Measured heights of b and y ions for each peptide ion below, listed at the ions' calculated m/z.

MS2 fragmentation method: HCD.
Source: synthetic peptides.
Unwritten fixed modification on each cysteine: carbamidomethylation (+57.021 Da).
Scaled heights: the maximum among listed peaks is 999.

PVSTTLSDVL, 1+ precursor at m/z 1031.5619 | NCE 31
197.128 290 b2+
284.160 500 b3+
385.208 410 b4+
486.256 370 b5+
599.340 210 b6+
801.399 999 b8+
900.467 220 b9+

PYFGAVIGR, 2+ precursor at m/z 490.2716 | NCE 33
175.119 70 y1+
232.140 30 y2+
261.123 290 b2+
345.224 30 y3+
408.192 30 b3+
444.293 60 y4+
515.330 70 y5+
536.250 10 b5+
572.352 440 y6+
719.420 999 y7+
882.483 410 y8+

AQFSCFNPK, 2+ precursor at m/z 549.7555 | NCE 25
147.113 10 y1+
200.103 539 b2+
244.166 70 y2+
347.171 60 b3+
358.208 40 y3+
376.673 10 y6++
450.208 60 y7++
505.277 20 y4+
514.237 30 y8++
665.308 80 y5+
752.340 330 y6+
899.408 999 y7+

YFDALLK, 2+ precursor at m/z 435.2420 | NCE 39
147.113 999 y1+
260.197 999 y2+
311.139 70 b2+
373.281 300 y3+
426.166 90 b3+
444.318 280 y4+
559.345 330 y5+
706.413 110 y6+

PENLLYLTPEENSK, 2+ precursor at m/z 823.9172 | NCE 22
147.113 20 y1+
227.103 130 b2+
234.145 30 y2+
341.146 210 b3+
348.188 40 y3+
454.230 420 b4+
477.230 40 y4+
567.314 609 b5+
606.273 20 y5+
703.326 759 y6+
710.870 10 y12++
730.377 420 b6+
804.373 819 y7+
843.461 390 b7+
917.457 639 y8+
944.509 300 b8+
1080.521 999 y9+
1170.604 20 b10+
1193.605 370 y10+
1299.647 20 b11+
1306.689 70 y11+
1413.690 10 b12+
1420.732 120 y12+
1549.774 10 y13+

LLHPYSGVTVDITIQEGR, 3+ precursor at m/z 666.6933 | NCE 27
175.119 139 y1+
227.175 83 b2+
232.140 111 y2+
352.190 55 y6++
361.183 139 y3+
364.234 139 b3+
408.732 55 y7++
484.764 139 b9++
489.242 472 y4+
534.298 28 b10++
591.811 194 b11++
602.326 527 y5+
624.350 28 b5+
648.353 139 b12++
698.877 83 b13++
703.373 999 y6+
768.404 111 b7+
816.457 250 y7+
867.472 361 b8+
931.484 583 y8+
968.520 250 b9+
1030.553 55 y9+
1067.588 55 b10+
1182.615 389 b11+
1295.699 55 b12+

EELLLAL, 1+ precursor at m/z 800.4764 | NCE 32
132.102 20 y1+
203.139 80 y2+
259.092 509 b2+
316.223 20 y3+
372.177 999 b3+
485.261 390 b4+
598.345 90 b5+
669.382 20 b6+

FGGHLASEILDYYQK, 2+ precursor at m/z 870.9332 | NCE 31
147.113 276 y1+
205.097 32 b2+
262.119 21 b3+
275.171 404 y2+
399.178 999 b4+
438.235 563 y3+
456.732 64 b9++
512.262 882 b5+
570.788 170 b11++
583.299 617 b6+
601.298 670 y4+
652.320 128 b12++
670.331 159 b7+
716.325 340 y5+
740.378 138 y12++
797.399 32 y14++
797.880 32 b14++
799.373 425 b8+
829.409 255 y6+
912.457 446 b9+
942.493 170 y7+
1025.542 170 b10+
1071.536 117 y8+
1140.568 595 b11+
1158.568 436 y9+
1229.605 723 y10+
1303.632 266 b12+
1342.689 330 y11+
1466.695 128 b13+
1594.754 32 b14+

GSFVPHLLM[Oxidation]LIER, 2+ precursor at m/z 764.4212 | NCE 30
175.119 60 y1+
292.129 330 b3+
304.162 20 y2+
391.198 90 b4+
520.800 150 y8++
530.330 20 y4+
569.326 999 y9++
618.860 60 y10++
625.309 30 b6+
677.365 50 y5+
738.393 40 b7+
790.449 130 y6+
851.477 20 b8+
903.533 130 y7+
1040.592 70 y8+
1137.645 719 y9+

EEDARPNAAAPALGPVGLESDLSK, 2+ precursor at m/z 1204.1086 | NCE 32
147.113 180 y1+
234.145 460 y2+
347.229 430 y3+
462.256 160 y4+
549.288 380 y5+
601.258 290 b5+
678.330 200 y6+
791.415 150 y7+
848.436 460 y8+
954.428 320 b9+
1017.553 939 y21++
1025.465 999 b10+
1044.557 320 y10+
1101.579 529 y11+
1193.555 250 b12+
1306.639 609 b13+
1363.660 250 b14+
1382.753 539 y14+
1453.790 130 y15+
1559.781 210 b16+
1616.803 160 b17+

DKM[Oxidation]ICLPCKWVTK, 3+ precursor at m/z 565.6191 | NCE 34
147.113 999 y1+
244.129 350 b2+
248.160 490 y2+
331.205 30 y5++
332.643 90 b5++
347.229 100 y3+
391.165 80 b3+
411.221 30 y6++
459.747 480 y7++
504.249 180 b4+
516.289 70 y8++
533.308 200 y4+
596.304 100 y9++
652.846 140 y10++
664.279 190 b5+
674.814 20 b10++
726.364 150 y11++
777.363 80 b6+
790.411 20 y12++
821.434 100 y6+
918.487 410 y7+
1031.571 40 y8+
1191.601 30 y9+

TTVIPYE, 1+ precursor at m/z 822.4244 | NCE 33
148.060 24 y1+
203.103 131 b2+
302.171 333 b3+
311.124 440 y2+
408.177 999 y3+
415.255 36 b4+
521.261 83 y4+

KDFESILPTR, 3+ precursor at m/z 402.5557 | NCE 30
175.119 130 y1+
187.113 120 y3++
243.655 30 y4++
244.129 40 b2+
276.167 50 y2+
373.219 999 y3+
391.198 20 b3+
486.303 210 y4+
520.240 40 b4+
599.388 10 y5+
607.272 130 b5+
720.356 190 b6+

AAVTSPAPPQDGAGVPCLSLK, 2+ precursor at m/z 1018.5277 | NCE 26
147.113 20 y1+
242.150 50 b3+
260.197 20 y2+
343.198 70 b4+
347.229 70 y3+
430.230 150 b5+
460.313 20 y4+
527.282 30 b6+
598.320 210 b7+
695.372 20 b8+
717.396 639 y6+
719.872 999 y14++
755.390 20 y15++
803.917 539 y16++
816.465 20 y7+
847.433 270 y17++
873.486 70 y8+
897.956 90 y18++
920.484 20 b10+
944.523 10 y9+
947.491 40 y19++
1001.545 130 y10+
1035.510 30 b11+
1116.572 40 y11+
1163.569 30 b13+
1220.591 10 b14+
1244.630 10 y12+
1319.659 190 b15+
1341.683 60 y13+
1438.736 430 y14+
1509.773 30 y15+
1606.826 160 y16+
1693.858 20 y17+